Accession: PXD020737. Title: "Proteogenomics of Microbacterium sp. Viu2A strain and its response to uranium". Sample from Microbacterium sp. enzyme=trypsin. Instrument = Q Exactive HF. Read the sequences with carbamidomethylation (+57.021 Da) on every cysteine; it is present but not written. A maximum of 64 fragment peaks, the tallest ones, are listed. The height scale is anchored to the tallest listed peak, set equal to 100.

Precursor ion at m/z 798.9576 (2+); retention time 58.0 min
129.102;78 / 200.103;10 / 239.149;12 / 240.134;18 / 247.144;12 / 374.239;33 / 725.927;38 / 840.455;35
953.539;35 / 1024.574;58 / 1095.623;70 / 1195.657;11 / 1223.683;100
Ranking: {"LVRAEAEAIAAQKVGA": "90%"}
Error: +0.7 ppm | Matched intensity: 74% | Bond coverage: 6 of 15 | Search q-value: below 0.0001 | From protein: Small ribosomal subunit protein uS5 (rpsE, A0A4Y4B1K9) | Protein positions: 218-233 | Observed mass: 1595.901 Da
Fragment assignments: 374.239 [y4] | 840.455 [b8] | 953.539 [b9] | 1024.574 [b10] | 1095.623 [b11] | 1223.683 [b12] | 725.927 [b14^2] | 200.103 [internal AQ]